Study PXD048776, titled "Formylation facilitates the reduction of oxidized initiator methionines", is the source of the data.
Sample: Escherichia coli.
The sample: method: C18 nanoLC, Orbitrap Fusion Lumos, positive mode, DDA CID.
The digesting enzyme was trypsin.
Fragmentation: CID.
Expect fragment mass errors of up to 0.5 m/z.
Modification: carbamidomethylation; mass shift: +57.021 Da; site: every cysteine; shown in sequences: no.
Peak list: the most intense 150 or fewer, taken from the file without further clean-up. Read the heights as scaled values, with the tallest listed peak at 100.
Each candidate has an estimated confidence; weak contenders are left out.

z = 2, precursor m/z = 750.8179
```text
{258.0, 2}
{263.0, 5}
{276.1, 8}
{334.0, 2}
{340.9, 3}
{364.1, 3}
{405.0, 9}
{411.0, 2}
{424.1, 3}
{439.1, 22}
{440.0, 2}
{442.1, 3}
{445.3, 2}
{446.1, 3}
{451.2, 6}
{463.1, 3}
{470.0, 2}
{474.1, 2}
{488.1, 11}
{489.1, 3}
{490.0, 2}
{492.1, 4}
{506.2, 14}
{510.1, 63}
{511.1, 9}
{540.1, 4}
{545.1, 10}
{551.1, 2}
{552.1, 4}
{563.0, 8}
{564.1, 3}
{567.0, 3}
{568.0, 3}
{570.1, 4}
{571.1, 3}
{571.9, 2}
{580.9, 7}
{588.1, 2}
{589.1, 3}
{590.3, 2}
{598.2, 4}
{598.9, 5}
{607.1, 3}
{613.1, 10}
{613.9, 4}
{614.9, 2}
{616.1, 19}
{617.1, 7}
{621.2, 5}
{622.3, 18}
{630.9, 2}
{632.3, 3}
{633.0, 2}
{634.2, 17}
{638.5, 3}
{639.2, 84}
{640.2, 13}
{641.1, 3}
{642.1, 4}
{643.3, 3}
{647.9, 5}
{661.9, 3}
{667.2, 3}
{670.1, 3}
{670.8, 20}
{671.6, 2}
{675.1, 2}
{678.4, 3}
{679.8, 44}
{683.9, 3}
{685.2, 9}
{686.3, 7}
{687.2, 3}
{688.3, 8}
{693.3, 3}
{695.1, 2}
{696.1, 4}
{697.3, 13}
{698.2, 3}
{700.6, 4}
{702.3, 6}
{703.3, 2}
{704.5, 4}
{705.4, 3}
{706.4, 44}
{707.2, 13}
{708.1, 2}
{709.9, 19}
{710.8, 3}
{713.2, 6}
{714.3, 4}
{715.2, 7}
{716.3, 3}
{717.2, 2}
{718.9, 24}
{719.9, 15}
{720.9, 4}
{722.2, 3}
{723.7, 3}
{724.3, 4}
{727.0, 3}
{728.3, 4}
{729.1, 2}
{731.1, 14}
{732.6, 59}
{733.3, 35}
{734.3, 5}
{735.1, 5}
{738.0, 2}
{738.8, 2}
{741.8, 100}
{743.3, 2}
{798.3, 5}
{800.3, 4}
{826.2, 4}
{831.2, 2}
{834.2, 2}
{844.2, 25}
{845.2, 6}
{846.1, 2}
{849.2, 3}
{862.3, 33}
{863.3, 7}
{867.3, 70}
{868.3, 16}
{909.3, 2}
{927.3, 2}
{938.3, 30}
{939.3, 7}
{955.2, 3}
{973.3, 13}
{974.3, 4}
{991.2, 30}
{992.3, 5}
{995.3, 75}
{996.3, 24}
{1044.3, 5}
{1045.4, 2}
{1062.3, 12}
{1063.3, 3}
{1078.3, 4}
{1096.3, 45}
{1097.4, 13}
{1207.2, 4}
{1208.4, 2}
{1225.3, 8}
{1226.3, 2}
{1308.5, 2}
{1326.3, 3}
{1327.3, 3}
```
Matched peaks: y2 (276.1), y3 (439.1), y4 (510.1), y5 (639.2), y7 (867.3), y8 (938.3), y9 (995.3), y10 (1096.3), y11(2+) (622.3), y12(2+) (679.8), b4 (405.0), b5 (506.2), b6 (563.0), b7 (634.2), b9 (862.3), b10 (991.2), b11 (1062.3), b12 (1225.3), y5-H2O (621.2), y7-H2O (849.2), y12-H2O(2+) (670.8), y13-H2O(2+) (706.4), b5-H2O (488.1), b6-H2O (545.1), b7-H2O (616.1), b8-H2O (731.1), b9-H2O (844.2), b10-H2O (973.3), b11-H2O (1044.3), p-H2O(2+) (741.8), y3 13C (440.0), b5-H2O 13C (489.1), y4 13C (511.1), b6 13C (564.1), b7-H2O 13C (617.1), y5 13C (640.2), b9-H2O 13C (845.2), b9 13C (863.3), y7 13C (868.3), y8 13C (939.3), b10-H2O 13C (974.3), b10 13C (992.3), y9 13C (996.3), b11-H2O 13C (1045.4), b11 13C (1063.3), y10 13C (1097.4)
Peptide call: AADM(+15.99)TGADIEAM(+31.99)TR
Reliability: very likely
Modified residues: oxidation on M4 and dioxidation on M12 | Molecular formula: C57H97N17O26S2 | Calculated monoisotopic mass: 1499.6232 Da | Precursor mass error: -1.3 ppm | Protein match: Large ribosomal subunit protein uL11 (rplK, P0A7J9) | Position in protein: 114-127 | Organism: Escherichia coli